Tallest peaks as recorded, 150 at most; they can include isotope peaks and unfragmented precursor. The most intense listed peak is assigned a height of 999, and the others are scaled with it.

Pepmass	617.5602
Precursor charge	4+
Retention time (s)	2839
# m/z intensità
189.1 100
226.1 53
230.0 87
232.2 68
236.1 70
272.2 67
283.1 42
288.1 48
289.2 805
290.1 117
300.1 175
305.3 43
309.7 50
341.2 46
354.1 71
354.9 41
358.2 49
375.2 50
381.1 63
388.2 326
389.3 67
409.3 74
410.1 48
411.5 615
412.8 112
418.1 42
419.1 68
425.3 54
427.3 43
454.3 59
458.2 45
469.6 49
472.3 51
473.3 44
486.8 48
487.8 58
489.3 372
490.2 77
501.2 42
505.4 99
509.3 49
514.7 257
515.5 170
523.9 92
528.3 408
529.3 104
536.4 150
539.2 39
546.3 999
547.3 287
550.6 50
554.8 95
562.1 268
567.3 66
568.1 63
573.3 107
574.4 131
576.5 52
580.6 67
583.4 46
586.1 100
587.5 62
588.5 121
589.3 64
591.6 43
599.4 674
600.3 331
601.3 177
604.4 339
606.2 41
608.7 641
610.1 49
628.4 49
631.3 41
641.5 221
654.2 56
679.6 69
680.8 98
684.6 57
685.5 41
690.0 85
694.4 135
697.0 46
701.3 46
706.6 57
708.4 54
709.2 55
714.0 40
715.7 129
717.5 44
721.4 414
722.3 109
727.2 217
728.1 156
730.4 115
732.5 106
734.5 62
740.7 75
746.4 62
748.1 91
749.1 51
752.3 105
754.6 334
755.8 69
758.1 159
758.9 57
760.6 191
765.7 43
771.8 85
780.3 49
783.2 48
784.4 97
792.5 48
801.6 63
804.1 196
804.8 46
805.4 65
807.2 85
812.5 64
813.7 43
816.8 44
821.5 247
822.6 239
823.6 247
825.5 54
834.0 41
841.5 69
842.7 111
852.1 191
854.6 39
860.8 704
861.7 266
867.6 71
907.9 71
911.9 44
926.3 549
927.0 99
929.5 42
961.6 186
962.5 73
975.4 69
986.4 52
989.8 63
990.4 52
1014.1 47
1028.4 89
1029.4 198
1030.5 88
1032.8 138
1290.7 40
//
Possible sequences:
1) TSTGFHPAGGASVHAVELMAGTVGGR, almost certain, 98%
PTMs: none; Elemental formula: C105H167N33O34S; Monoisotopic mass: 2466.2074 Da; Error: +1.7 ppm; Intensity explained: 36%; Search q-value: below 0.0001; Protein: Deoxyribose-phosphate aldolase (deoC, U1FBQ4); Position in protein: 158-183; Species: Cutibacterium granulosum
Explained peaks: y2 at 232.2, y3 at 289.2, y4 at 388.2, y5 at 489.3, y6 at 546.3, y24+++ at 760.6, b2 at 189.1, b6 at 631.3, b13++ at 586.1, b17++ at 804.1, b18++ at 860.8, b19++ at 926.3, b20++ at 961.6, b22+++ at 694.4, y5-NH3 at 472.3, y6-H2O at 528.3, y7-H2O at 599.4, b12++ or b17+++ at 536.4, b15++ or y14-H2O++ at 690.0, y8-H2O or b16-H2O++ at 730.4, y4 13C at 389.3, y5 13C at 490.2, y6 13C at 547.3, y7-H2O 13C at 600.3

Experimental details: Sample species: Cutibacterium granulosum DSM 20700. Digestion was done with trypsin. Recorded with CID fragmentation (instrument: Orbitrap Fusion Lumos). MS2 resolution: low (0.5 m/z tolerance).